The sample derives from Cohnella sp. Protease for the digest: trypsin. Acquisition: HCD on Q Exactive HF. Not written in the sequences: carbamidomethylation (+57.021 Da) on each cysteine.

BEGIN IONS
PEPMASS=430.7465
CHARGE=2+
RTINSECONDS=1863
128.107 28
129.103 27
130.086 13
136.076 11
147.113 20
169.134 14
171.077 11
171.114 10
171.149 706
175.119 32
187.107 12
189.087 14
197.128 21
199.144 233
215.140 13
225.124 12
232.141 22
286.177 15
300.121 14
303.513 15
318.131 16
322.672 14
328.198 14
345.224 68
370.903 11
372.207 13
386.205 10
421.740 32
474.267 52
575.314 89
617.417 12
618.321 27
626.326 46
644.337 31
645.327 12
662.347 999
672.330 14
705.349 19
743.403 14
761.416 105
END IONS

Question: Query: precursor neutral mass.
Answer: 859.478 Da, the result of (m/z minus 1.00728) times 2.

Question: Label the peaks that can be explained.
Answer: y1 +R (175.119), y2 +G (232.141), y3 +L (345.224), y4 +E (474.267), y5 +T (575.314), y6 +S (662.347), y7 +V (761.416), b2 +VV (199.144), b3 +S (286.177), y3-17 (328.198), y6-18 (644.337), y6-17 (645.327), y6-18^2 (322.672), y7-18 (743.403), y7-18^2 (372.207), a2 (171.149), precursor-18^2 (421.740), int ST-18 (171.077), int LG (171.114), int VS (187.107), int ST (189.087), int STE-18 (300.121), int STE (318.131)

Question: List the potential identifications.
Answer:
- VVSTELGR	99%

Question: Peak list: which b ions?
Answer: b2 and b3.

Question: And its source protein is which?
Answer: Stalk domain-containing protein (KB449_35745, A0ABT6TUD2, Cohnella hashimotonis), residues 881 to 888.